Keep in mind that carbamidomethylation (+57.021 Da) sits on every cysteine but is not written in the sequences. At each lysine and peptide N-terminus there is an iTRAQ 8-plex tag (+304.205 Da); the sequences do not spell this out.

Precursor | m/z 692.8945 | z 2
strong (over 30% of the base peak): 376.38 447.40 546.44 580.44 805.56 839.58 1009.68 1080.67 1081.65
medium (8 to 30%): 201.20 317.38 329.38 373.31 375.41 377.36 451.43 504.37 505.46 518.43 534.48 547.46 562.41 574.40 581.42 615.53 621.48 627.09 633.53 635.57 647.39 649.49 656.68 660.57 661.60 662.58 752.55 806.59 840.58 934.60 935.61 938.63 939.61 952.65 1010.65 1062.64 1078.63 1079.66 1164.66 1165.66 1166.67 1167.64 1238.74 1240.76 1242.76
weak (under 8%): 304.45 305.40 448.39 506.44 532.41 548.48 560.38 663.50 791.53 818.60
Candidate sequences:
  AAVSGDEK (prob. 0.99)
Modifications: only the fixed ones
Chemical formula: C45[13C]14H101N15[15N]2O20
Explained intensity: 51%
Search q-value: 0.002
Observed mass: 1383.774 Da
Order not shown by the fragments: G5-D6
Fragment matches:
451.43 y1
580.44 y2
752.55 y4
839.58 y5
938.63 y6
1009.68 y7
376.38 b1
447.40 b2
546.44 b3
633.53 b4
805.56 b6
934.60 b7
615.53 b4-H2O
518.43 a3
377.36 b1 13C
448.39 b2 13C
547.46 b3 13C
581.42 y2 13C
806.59 b6 13C
840.58 y5 13C
935.61 b7 13C
939.61 y6 13C
1010.65 y7 13C

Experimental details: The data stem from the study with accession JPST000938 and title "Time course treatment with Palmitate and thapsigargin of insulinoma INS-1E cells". The sample comes from Rattus rattus. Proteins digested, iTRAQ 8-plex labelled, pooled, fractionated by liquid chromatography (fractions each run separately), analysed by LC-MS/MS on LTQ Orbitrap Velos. Experimental condition: material: INS-1E insulinoma cells; strain: INS-1E. Proteins were subjected to digestion with trypsin. MS instrument: LTQ Orbitrap Velos | fragmentation: CID. Fragments were measured at unit resolution, so match them within 0.5 m/z.